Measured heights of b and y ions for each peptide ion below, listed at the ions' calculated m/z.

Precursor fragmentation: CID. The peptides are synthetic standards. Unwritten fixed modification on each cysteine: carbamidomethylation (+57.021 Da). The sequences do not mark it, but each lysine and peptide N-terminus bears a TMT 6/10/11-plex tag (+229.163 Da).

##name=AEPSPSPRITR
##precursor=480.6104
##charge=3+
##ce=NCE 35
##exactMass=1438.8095
ProductMz INTENSITY Ion
=============================
175.119   0.050     y1
273.180   0.020     y4^2
276.167   0.010     y2
301.207   0.050     b1
321.706   0.040     y5^2
389.251   0.030     y3
413.748   0.060     y7^2
430.250   0.560     b2
457.264   0.040     y8^2
505.791   1.000     y9^2
526.290   0.030     b8^2
527.303   0.020     b3
545.352   0.010     y4
570.312   0.020     y10^2
582.832   0.050     b9^2
614.335   0.180     b4
633.356   0.120     b10^2
642.405   0.290     y5
711.387   0.010     b5
729.437   0.020     y6
798.419   0.020     b6
826.489   0.010     y7

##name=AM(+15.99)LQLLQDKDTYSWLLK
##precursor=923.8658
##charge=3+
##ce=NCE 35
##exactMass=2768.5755
ProductMz INTENSITY Ion
=============================
376.276   0.500     y1
489.360   0.250     y2
602.444   0.250     y3
689.385   0.125     b4
758.452   0.125     b9^2
788.523   0.375     y4
802.469   0.125     b5
806.479   1.000     y9^2
815.966   0.500     b10^2
863.993   0.250     y10^2
866.489   0.250     b11^2
875.555   0.250     y5
915.553   0.125     b6
948.021   0.125     b12^2
984.564   0.250     y12^2
991.537   0.250     b13^2
1038.619  0.250     y6
1041.106  0.250     y13^2
1043.612  0.125     b7
1084.577  0.125     b14^2
1105.135  0.250     y14^2
1139.666  0.500     y7
1141.119  0.375     b15^2
1158.639  0.250     b8
1161.677  0.125     y15^2
1197.661  0.250     b16^2
1254.693  0.125     y8

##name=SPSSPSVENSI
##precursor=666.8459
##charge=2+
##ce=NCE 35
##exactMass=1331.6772
ProductMz INTENSITY Ion
=============================
219.134   0.069     y2
317.202   0.172     b1
333.177   0.103     y3
462.219   0.276     y4
501.287   0.241     b3
561.288   0.069     y5
588.319   0.827     b4
745.373   0.689     y7
772.404   0.172     b6
832.405   0.138     y8
871.472   1.000     b7
1000.515  0.414     b8
1016.490  0.138     y10
1114.558  0.172     b9

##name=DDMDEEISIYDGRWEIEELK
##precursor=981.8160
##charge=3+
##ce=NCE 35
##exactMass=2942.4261
ProductMz INTENSITY Ion
=============================
345.197   0.070     b1
376.276   0.210     y1
430.768   0.020     y5^2
460.224   0.220     b2
489.360   0.170     y2
495.289   0.010     y6^2
588.329   0.010     y7^2
591.265   0.060     b3
618.402   0.150     y3
666.380   0.030     y8^2
694.890   1.000     y9^2
706.292   0.370     b4
747.445   0.130     y4
752.404   0.080     y10^2
833.936   0.120     y11^2
835.334   0.130     b5
860.529   0.210     y5
884.898   0.080     b13^2
890.478   0.070     y12^2
933.994   0.160     y13^2
964.377   0.230     b6
989.572   0.040     y6
990.536   0.110     y14^2
1042.459  0.120     b15^2
1055.057  0.070     y15^2
1077.461  0.140     b7
1099.001  0.060     b16^2
1119.578  0.210     y16^2
1163.523  0.210     b17^2
1164.493  0.100     b8
1175.651  0.150     y7
1177.092  0.100     y17^2
1228.044  0.160     b18^2
1242.612  0.420     y18^2
1277.577  0.050     b9
1284.586  0.170     b19^2
1300.125  0.090     y19^2
1331.752  0.010     y8
1388.774  0.080     y9
1440.640  0.030     b10
1503.800  0.020     y10
1555.667  0.380     b11
1666.864  0.010     y11
1866.980  0.020     y13

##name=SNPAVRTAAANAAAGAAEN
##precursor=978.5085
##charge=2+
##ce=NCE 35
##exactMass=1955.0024
ProductMz INTENSITY Ion
=============================
317.202   0.020     b1
431.245   0.080     b2
461.199   0.020     y5
532.236   0.020     y6
549.317   0.020     b9^2
584.835   0.020     b10^2
599.335   0.050     b4
603.273   0.010     y7
641.857   0.140     b11^2
677.375   0.180     b12^2
698.403   0.080     b5
712.894   0.380     b13^2
748.413   0.500     b14^2
763.390   0.010     y17^2
776.923   0.360     b15^2
812.442   0.830     b16^2
820.411   0.010     y18^2
847.960   0.640     b17^2
854.505   0.050     b6
912.482   1.000     b18^2
930.428   0.020     y11
955.552   0.040     b7
1026.589  0.070     b8
1097.626  0.080     b9
1168.664  0.100     b10
1258.613  0.040     y14
1282.707  0.070     b11
1353.744  0.080     b12
1357.682  0.010     y15
1424.781  0.120     b13
1495.818  0.070     b14
1525.772  0.060     y17
1552.839  0.020     b15
1623.876  0.030     b16
1639.815  0.020     y18
1694.914  0.010     b17

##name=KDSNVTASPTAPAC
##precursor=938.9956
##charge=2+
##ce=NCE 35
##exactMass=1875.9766
ProductMz INTENSITY Ion
=============================
347.138   0.330     y3
418.175   0.080     y4
587.428   0.100     b1
616.276   0.260     y6
631.361   0.260     b8^2
679.888   0.040     b9^2
702.455   0.180     b2
703.308   0.160     y7
730.411   0.440     b10^2
765.930   1.000     b11^2
774.345   0.010     y8
789.487   0.010     b3
814.456   0.040     b12^2
849.975   0.400     b13^2
875.393   0.020     y9
903.530   0.040     b4
974.461   0.030     y10
1002.598  0.130     b5
1103.646  0.090     b6
1174.683  0.270     b7
1175.536  0.180     y12
1261.715  0.510     b8
1459.816  0.070     b10
1530.853  0.410     b11

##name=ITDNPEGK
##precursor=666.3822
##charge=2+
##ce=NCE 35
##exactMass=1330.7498
ProductMz INTENSITY Ion
=============================
343.254   0.140     b1
376.276   0.040     y1
433.297   0.250     y2
444.302   0.060     b2
559.329   1.000     b3
562.340   0.040     y3
659.393   0.280     y4
673.372   0.110     b4
770.425   0.020     b5
773.435   0.780     y5
888.462   0.090     y6
899.467   0.160     b6
956.489   0.030     b7
989.510   0.260     y7

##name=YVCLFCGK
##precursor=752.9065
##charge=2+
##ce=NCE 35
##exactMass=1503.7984
ProductMz INTENSITY Ion
=============================
376.276   0.110     y1
393.234   0.670     b1
433.297   0.280     y2
492.302   0.420     b2
507.259   0.040     y6^2
593.328   0.640     y3
652.333   0.540     b3
740.396   0.710     y4
765.417   0.260     b4
853.480   0.450     y5
912.485   0.430     b5
1013.511  1.000     y6
1072.516  0.220     b6
1112.579  0.910     y7
1129.537  0.130     b7

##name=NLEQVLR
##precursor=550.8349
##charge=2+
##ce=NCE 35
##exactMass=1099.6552
ProductMz INTENSITY Ion
=============================
175.119   0.330     y1
258.169   0.010     y4^2
288.203   0.060     y2
344.213   0.300     b1
387.271   0.050     y3
457.297   0.270     b2
515.330   0.860     y4
586.340   0.950     b3
644.373   0.200     y5
714.398   0.700     b4
757.457   0.290     y6
813.467   1.000     b5
926.551   0.760     b6

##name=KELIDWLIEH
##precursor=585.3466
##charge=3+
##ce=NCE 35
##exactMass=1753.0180
ProductMz INTENSITY Ion
=============================
285.119   0.050     y2
358.739   0.030     b2^2
398.203   0.020     y3
415.281   0.050     b3^2
471.823   0.040     b4^2
529.337   0.630     b5^2
622.376   0.230     b6^2
678.918   0.920     b7^2
697.367   0.070     y5
735.460   0.640     b8^2
799.982   1.000     b9^2
1057.666  0.010     b5

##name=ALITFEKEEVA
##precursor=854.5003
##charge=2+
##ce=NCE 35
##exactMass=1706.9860
ProductMz INTENSITY Ion
=============================
301.207   0.140     b1
414.291   0.180     b2
527.375   0.140     b3
540.792   0.020     y7^2
591.316   0.020     y8^2
628.423   0.100     b4
631.400   0.110     b7^2
647.858   0.030     y9^2
695.921   0.640     b8^2
704.400   0.030     y10^2
760.442   1.000     b9^2
775.492   0.130     b5
804.466   0.310     y5
809.976   0.740     b10^2
904.534   0.110     b6
933.509   0.060     y6
1080.578  0.090     y7
1181.625  0.230     y8
1294.709  0.130     y9
1390.835  0.020     b8
1407.793  0.120     y10

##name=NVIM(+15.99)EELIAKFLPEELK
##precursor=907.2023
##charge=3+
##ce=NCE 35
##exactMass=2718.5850
ProductMz INTENSITY Ion
=============================
376.276   0.071     y1
443.282   0.071     b2
489.360   0.143     y2
556.366   0.071     b3
618.402   0.071     y3
731.458   0.143     y8^2
766.976   0.214     y9^2
808.478   0.286     b10^2
844.498   1.000     y5
880.060   0.286     y11^2
882.013   0.286     b11^2
938.555   0.571     b12^2
944.582   0.071     y12^2
957.582   0.143     y6
1051.602  0.071     b14^2
1082.621  0.071     y14^2
1104.650  0.214     y7
1116.124  0.071     b15^2
1172.666  0.071     b16^2
1187.654  0.071     b8
1188.697  0.071     y16^2

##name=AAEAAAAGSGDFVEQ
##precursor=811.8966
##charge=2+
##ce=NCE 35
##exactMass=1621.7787
ProductMz INTENSITY Ion
=============================
276.119   0.130     y2
301.207   0.020     b1
372.244   0.030     b2
375.187   0.070     y3
501.287   0.410     b3
522.256   0.060     y4
572.324   0.120     b4
637.283   0.030     y5
643.361   0.420     b5
694.304   0.200     y6
714.398   0.750     b6
781.336   0.160     y7
785.435   1.000     b7
838.358   0.670     y8
842.457   0.210     b8
909.395   0.490     y9
929.489   0.320     b9
980.432   0.270     y10
986.510   0.060     b10
1051.469  0.080     y11
1101.537  0.140     b11
1122.506  0.090     y12
1248.606  0.220     b12
1251.549  0.020     y13
1322.586  0.020     y14
1347.674  0.780     b13
1476.717  0.260     b14